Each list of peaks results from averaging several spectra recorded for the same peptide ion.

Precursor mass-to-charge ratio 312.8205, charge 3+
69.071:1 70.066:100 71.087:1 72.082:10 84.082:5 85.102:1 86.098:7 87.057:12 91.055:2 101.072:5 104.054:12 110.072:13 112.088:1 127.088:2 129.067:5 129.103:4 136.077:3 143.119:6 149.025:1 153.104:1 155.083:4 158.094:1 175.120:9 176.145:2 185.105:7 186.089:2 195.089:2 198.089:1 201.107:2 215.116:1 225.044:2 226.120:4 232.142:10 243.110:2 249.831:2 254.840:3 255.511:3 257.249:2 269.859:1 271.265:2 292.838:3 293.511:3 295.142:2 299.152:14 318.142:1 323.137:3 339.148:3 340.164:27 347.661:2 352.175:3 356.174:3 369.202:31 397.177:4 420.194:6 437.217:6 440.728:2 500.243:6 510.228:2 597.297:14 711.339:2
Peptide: PGANPMHGR
Confidence: 0.99
Elemental formula: C38H61N15O11S; Share of listed intensity explained: 77%; Bond coverage: 7 of 8; Order not fixed by the main ion series: P1-G2
Peak annotations: 70.066 -> Imm-P, 369.202 -> y3, 340.164 -> b4, 597.297 -> y5, 299.152 -> y5^2+, 110.072 -> Imm-H, 104.054 -> Imm-M, 87.057 -> Imm-N, 232.142 -> y2, 175.120 -> y1, 185.105 -> y3^2+, 437.217 -> b5, 500.243 -> y4, 129.067 -> internal GA, 101.072 -> internal GA-CO, 155.083 -> b2, 226.120 -> b3, 323.137 -> b4-NH3, 356.174 -> y6^2+, 352.175 -> y3-NH3, 127.088 -> a2, 347.661 -> y6-NH3^2+, 243.110 -> internal GAN, 195.089 -> internal HG, 186.089 -> internal AN, 711.339 -> y6, 158.094 -> y1-NH3, 112.088 -> Imm-R-NH3, 215.116 -> y2-NH3

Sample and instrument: The sample was taken from Escherichia coli. Note that fragmentation was by HCD.